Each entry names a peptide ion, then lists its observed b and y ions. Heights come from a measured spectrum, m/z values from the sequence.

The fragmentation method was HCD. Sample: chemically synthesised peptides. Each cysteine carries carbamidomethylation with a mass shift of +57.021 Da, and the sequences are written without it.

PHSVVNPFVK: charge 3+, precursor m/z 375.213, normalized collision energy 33
[147.113,410] y1 / [235.119,999] b2 /
[245.655,180] y4 2+ / [246.181,310] y2 /
[322.151,290] b3 / [352.211,20] y6 2+ /
[393.250,190] y3 / [421.219,360] b4 /
[489.264,10] b9 2+ / [490.302,529] y4 /
[520.288,140] b5 / [604.345,80] y5 /
[634.331,20] b6

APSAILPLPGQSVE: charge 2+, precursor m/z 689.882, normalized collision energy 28
[148.060,250] y1 / [169.097,30] b2 /
[247.129,240] y2 / [256.129,70] b3 /
[327.166,140] b4 / [334.161,70] y3 /
[440.250,509] b5 / [462.219,20] y4 /
[519.241,10] y5 / [553.334,669] b6 /
[616.294,999] y6 / [650.387,140] b7 /
[729.378,30] y7 / [763.471,769] b8 /
[826.430,320] y8 / [860.524,20] b9 /
[917.545,60] b10 / [939.515,150] y9 /
[1045.604,130] b11 / [1132.636,160] b12 /
[1231.704,30] b13

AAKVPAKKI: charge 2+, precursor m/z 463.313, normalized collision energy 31
[132.102,30] y1 / [143.081,80] b2 /
[260.197,320] y2 / [271.176,240] b3 /
[278.694,50] y5 2+ / [328.229,60] y6 2+ /
[370.245,719] b4 / [388.292,160] y3 /
[392.276,110] y7 2+ / [397.766,80] b8 2+ /
[427.795,80] y8 2+ / [459.329,50] y4 /
[556.382,999] y5 / [655.450,290] y6 /
[666.430,30] b7 / [783.545,110] y7

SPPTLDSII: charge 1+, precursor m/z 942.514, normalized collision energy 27
[185.092,230] b2 / [282.145,80] b3 /
[383.193,220] b4 / [496.277,360] b5 /
[560.329,40] y5 / [611.304,539] b6 /
[698.336,450] b7 / [758.429,240] y7 /
[811.420,999] b8 / [855.482,330] y8